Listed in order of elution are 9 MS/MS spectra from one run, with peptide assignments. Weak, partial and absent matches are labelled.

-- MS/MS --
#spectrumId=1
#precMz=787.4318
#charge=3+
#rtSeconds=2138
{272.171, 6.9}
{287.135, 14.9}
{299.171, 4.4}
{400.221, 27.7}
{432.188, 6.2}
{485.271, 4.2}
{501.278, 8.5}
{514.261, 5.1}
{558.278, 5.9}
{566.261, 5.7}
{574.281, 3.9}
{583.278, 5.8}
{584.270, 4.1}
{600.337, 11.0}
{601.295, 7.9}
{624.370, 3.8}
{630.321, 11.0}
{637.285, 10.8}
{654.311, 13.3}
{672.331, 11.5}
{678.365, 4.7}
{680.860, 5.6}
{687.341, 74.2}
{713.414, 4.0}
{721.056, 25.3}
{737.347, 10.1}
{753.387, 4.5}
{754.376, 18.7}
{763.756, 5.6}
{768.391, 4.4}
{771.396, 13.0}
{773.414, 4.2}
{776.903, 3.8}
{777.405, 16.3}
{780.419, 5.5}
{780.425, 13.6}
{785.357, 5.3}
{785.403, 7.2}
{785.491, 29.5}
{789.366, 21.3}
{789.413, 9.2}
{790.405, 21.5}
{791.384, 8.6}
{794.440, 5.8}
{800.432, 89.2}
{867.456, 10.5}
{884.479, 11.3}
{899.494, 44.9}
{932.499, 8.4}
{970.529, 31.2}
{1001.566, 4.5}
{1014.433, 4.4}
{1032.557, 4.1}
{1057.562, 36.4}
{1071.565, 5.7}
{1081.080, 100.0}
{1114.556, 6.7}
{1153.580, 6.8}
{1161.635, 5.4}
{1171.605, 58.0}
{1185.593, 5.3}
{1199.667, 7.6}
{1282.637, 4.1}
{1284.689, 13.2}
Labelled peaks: 600.337 = y12++, 721.056 = y20+++, 763.756 = y21+++, 780.425 = b14++, 794.440 = y15++, 932.499 = y17++, 1001.566 = y10, 1032.557 = y19++, 1081.080 = y20++, 1161.635 = b10, 1199.667 = y12
First choice: AKPSLFEYPKPTTVPTANTAVK [80%]

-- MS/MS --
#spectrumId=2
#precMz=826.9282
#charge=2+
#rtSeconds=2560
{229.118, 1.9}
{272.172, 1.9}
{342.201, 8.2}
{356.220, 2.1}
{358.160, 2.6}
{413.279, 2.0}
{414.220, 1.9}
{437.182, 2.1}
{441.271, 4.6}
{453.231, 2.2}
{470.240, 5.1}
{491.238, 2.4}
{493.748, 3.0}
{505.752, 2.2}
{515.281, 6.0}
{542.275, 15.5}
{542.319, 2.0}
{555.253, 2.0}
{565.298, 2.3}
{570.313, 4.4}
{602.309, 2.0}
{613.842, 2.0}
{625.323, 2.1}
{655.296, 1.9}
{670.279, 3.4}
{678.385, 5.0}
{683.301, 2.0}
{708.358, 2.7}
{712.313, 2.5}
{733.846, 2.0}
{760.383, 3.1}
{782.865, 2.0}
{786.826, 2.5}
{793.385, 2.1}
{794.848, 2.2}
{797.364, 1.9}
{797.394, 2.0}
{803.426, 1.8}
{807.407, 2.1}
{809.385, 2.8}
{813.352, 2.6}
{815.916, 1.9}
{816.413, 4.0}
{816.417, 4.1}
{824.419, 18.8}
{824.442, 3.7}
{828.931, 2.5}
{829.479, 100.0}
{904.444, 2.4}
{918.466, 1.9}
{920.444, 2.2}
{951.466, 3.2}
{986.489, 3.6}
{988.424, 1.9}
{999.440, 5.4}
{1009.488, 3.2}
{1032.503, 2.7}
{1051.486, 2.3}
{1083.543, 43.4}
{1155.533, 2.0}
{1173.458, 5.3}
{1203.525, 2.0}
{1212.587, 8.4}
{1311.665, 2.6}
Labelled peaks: 229.118 = b2, 342.201 = b3, 413.279 = a4, 441.271 = b4, 542.275 = y10++, 542.319 = a5, 570.313 = b5, 1009.488 = y9-NH3, 1083.543 = y10, 1212.587 = y11, 1311.665 = y12
First choice: LN[Deamidated]LVEGSM[Oxidation]TVSTTRK [30%]

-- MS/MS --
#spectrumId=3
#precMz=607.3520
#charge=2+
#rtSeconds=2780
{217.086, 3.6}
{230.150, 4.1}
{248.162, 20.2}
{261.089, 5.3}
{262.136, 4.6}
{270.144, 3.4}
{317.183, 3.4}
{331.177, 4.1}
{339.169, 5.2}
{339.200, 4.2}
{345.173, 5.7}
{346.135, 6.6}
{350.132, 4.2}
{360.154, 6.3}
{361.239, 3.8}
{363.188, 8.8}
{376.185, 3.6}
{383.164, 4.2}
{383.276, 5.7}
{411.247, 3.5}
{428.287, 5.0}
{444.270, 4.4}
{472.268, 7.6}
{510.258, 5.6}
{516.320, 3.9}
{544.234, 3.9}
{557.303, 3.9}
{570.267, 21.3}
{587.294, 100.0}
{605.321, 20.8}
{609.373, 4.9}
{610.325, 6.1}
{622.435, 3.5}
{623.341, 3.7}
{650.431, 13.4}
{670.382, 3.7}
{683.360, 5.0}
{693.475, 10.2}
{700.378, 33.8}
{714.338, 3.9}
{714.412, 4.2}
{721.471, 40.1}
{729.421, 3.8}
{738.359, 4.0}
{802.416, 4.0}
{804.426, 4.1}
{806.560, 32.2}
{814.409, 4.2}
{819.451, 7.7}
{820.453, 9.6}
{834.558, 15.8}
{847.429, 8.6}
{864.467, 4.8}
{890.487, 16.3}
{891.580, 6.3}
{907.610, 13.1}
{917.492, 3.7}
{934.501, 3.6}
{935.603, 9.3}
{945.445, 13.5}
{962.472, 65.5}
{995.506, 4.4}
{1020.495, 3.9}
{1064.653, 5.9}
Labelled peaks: 261.089 = y2-H2O, 361.239 = b7++, 383.276 = b3, 622.435 = a6, 650.431 = b6, 693.475 = a7, 721.471 = b7, 806.560 = a8, 834.558 = b8, 907.610 = a9, 935.603 = b9, 1064.653 = b10
First choice: ILRPGLAITEM [80%]

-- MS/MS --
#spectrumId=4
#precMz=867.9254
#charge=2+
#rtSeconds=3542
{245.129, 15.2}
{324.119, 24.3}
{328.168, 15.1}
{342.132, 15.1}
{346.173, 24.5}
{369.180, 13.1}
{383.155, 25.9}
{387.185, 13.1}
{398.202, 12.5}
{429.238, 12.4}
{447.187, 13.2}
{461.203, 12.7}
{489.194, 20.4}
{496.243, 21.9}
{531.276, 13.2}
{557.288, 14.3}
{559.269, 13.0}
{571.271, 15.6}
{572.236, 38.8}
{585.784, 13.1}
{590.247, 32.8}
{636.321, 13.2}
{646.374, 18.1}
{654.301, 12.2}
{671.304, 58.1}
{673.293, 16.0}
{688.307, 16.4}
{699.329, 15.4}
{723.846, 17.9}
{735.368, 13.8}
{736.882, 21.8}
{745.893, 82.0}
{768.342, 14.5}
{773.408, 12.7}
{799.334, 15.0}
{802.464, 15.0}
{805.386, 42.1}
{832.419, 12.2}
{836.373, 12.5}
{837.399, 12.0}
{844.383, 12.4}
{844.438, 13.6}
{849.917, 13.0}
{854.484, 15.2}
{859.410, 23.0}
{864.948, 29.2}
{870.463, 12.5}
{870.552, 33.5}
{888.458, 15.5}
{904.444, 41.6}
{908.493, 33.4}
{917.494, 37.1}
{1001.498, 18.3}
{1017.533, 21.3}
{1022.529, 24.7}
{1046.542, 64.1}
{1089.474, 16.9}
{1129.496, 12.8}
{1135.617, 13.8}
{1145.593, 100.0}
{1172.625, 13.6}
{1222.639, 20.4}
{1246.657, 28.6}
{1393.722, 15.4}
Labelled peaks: 245.129 = PF internal, 324.119 = b3-H2O, 328.168 = PFT-H2O internal, 342.132 = b3, 346.173 = PFT internal, 387.185 = GVTE internal, 461.203 = a4, 489.194 = b4, 572.236 = b5-H2O, 590.247 = b5, 646.374 = y6, 671.304 = b6-H2O, 736.882 = y14-H2O++, 745.893 = y14++, 802.464 = y8, 859.410 = precursor-NH3++, 917.494 = y9, 1046.542 = y10, 1089.474 = b10, 1145.593 = y11, 1246.657 = y12, 1393.722 = y13
First choice: [Acetyl]-DSPFTVEDGVTEAVVK [90%]

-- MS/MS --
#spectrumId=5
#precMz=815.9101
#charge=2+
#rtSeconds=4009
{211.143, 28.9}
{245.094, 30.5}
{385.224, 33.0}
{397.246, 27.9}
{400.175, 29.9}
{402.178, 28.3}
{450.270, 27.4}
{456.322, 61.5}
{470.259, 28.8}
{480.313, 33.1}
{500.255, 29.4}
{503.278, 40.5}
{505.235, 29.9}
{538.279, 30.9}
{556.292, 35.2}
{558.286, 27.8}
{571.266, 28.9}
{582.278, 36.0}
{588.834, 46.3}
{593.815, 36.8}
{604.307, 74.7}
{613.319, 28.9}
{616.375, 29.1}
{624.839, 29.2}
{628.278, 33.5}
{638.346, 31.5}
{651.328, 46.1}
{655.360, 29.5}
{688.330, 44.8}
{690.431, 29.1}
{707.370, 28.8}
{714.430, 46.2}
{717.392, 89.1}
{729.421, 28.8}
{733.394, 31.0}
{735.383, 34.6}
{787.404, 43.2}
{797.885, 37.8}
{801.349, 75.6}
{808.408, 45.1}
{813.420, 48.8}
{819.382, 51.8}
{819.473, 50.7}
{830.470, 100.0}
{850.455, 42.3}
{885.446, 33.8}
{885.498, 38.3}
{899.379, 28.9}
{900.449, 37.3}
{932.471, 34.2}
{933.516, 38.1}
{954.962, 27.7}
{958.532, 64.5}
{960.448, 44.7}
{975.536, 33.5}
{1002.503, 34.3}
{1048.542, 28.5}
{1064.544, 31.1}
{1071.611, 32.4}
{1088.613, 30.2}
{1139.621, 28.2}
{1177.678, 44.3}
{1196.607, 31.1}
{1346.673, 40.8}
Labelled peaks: 400.175 = b3, 402.178 = C[Carbamidomethyl]LQ internal, 505.235 = y4, 604.307 = y5, 717.392 = y6, 801.349 = b6, 830.470 = y7, 958.532 = y8, 1071.611 = y9, 1346.673 = y11
First choice: [Acetyl]-LEDC[Carbamidomethyl]LQLLVESNR [80%]

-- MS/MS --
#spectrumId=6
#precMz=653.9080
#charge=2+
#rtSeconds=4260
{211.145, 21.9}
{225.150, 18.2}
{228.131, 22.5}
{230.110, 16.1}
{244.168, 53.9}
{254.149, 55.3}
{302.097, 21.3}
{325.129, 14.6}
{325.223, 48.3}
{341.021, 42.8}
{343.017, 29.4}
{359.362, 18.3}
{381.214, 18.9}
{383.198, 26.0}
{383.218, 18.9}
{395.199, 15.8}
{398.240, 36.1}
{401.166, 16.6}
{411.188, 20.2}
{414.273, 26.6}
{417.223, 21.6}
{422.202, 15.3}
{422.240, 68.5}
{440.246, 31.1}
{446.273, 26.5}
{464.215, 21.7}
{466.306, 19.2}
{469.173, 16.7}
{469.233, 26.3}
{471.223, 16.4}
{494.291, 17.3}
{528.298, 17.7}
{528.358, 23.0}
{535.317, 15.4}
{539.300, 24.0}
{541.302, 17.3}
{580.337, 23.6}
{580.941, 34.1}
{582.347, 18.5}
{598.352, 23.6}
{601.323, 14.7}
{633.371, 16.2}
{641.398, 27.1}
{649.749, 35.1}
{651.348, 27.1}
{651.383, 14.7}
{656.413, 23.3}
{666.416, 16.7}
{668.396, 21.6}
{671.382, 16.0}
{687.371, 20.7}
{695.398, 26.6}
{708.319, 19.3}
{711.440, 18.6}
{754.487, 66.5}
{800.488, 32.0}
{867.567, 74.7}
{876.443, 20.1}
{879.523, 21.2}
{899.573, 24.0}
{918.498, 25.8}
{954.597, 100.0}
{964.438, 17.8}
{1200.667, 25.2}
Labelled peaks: 244.168 = y2, 254.149 = b3, 398.240 = LNLG internal, 414.273 = y4, 422.240 = b5-H2O, 440.246 = b5, 535.317 = b6-H2O, 641.398 = y6, 666.416 = b7, 754.487 = y7, 867.567 = y8, 954.597 = y9
First choice: [Delta:H(2)C(2)]-GGLVSILNLGLPK [85%]

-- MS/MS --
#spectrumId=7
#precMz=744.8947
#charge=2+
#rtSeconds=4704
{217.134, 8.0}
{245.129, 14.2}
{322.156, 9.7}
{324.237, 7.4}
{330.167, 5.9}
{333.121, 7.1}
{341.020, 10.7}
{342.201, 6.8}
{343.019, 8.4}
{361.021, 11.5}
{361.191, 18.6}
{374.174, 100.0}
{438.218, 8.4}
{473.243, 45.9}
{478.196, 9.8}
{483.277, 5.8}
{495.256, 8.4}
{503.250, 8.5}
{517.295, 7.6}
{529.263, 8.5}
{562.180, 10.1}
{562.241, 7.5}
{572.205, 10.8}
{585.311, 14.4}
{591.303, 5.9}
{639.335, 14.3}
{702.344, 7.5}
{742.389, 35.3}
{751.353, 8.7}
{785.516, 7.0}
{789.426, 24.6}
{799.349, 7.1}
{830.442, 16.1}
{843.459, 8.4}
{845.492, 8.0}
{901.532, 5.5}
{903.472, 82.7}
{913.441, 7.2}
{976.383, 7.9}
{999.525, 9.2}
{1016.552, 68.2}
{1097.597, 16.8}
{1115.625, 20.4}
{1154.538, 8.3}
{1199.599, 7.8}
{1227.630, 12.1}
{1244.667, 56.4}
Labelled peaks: 217.134 = a2, 245.129 = b2, 330.167 = SLE internal, 342.201 = EVL internal, 374.174 = b3, 473.243 = b4, 789.426 = y6, 903.472 = y7, 999.525 = y8-NH3, 1016.552 = y8, 1115.625 = y9, 1227.630 = y10-NH3, 1244.667 = y10
First choice: [Delta:H(2)C(2)]-AFEVLNSLEVWR [85%]

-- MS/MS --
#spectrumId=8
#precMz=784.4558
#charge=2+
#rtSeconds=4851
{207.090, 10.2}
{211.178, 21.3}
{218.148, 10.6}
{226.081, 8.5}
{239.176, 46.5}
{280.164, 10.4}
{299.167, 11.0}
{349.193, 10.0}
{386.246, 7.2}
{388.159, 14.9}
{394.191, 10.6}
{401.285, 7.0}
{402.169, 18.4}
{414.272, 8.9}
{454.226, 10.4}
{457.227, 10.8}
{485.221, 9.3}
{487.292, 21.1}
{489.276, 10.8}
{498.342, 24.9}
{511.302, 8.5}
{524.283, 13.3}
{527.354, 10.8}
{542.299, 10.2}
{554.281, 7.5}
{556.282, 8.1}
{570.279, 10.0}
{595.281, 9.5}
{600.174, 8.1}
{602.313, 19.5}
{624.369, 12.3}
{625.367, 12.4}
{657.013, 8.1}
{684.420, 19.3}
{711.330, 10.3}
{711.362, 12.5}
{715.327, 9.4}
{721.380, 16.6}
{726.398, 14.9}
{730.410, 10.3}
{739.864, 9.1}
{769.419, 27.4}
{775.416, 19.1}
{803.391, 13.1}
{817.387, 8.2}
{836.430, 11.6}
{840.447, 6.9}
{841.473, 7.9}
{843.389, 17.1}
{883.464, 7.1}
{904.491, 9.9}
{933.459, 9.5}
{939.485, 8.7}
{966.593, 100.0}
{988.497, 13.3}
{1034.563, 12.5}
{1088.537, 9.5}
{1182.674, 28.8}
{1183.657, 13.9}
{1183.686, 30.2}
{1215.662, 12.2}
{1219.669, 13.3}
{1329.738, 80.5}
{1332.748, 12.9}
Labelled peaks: 211.178 = a2, 239.176 = b2, 386.246 = b3, 414.272 = y4, 487.292 = b4, 527.354 = y5, 602.313 = b5, 624.369 = PIQTLA internal, 966.593 = y9, 1182.674 = y11, 1183.686 = y11 isotope, 1329.738 = y12
First choice: [Delta:H(2)C(2)]-LVFTDPIQTLAPVK [35%]

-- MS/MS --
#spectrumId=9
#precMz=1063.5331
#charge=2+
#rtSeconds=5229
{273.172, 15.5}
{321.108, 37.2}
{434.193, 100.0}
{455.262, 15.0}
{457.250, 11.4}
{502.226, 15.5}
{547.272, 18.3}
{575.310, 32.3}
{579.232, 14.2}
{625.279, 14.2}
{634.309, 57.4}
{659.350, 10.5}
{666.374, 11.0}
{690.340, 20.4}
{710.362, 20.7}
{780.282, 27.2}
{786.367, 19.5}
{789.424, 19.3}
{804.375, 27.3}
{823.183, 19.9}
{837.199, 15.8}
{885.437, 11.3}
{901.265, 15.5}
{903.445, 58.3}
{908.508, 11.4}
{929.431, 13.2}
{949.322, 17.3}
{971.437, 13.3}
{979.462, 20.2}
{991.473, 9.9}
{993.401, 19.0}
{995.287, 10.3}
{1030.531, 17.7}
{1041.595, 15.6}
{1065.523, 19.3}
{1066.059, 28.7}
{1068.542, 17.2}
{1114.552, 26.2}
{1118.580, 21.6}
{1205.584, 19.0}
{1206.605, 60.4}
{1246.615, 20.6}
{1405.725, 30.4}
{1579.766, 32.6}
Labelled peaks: 321.108 = b2, 434.193 = b3, 547.272 = b4, 575.310 = y4, 634.309 = b5, 789.424 = y6, 804.375 = b7-H2O, 903.445 = b8-H2O, 1118.580 = y9, 1205.584 = y10, 1405.725 = y12, 1579.766 = y14
First choice: [Acetyl]-DYLLSSTVSDTLDVWELK [85%]

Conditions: organism=Arabidopsis thaliana. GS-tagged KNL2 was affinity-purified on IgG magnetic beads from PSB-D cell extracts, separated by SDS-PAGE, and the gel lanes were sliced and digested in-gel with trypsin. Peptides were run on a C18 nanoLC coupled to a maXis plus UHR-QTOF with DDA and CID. Peptides were produced with trypsin as the protease. The instrument was maXis.